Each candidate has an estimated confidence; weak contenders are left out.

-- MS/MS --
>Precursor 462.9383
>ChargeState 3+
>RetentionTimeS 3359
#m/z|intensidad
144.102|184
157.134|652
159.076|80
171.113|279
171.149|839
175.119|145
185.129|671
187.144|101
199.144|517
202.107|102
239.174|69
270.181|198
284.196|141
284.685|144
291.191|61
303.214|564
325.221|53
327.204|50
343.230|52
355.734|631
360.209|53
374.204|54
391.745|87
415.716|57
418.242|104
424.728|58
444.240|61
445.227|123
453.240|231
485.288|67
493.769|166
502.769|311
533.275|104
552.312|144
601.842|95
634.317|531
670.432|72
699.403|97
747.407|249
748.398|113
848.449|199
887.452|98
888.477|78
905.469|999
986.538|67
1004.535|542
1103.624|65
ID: IAVVVGTITDDKR (99%)
Formula: C60H107N17O20 | Bonds covered: 11 of 12 | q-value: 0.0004 | Measured neutral mass: 1385.793 Da | Residues the ladder does not order: I1-A2
Fragment ions:
157.134,a2
159.076,int. GT
171.113,int. AV
171.149,int. VV-CO
175.119,y1
185.129,b2
199.144,int. VV
270.181,int. AVV
284.196,b3
303.214,y2
374.204,y6²⁺
418.242,y3
424.728,y7²⁺
444.240,y8-H2O²⁺
453.240,y8²⁺
493.769,y9-H2O²⁺
502.769,y9²⁺
533.275,y4
552.312,y10²⁺
601.842,y11²⁺
634.317,y5
747.407,y6
848.449,y7
887.452,y8-H2O
905.469,y8
986.538,y9-H2O
1004.535,y9

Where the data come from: Organisms in this study: Ramazzottius varieornatus and Hypsibius exemplaris. Proteins were proteolysed with trypsin. Mass spectrometer: Orbitrap Exploris 480. Fragmentation method: HCD.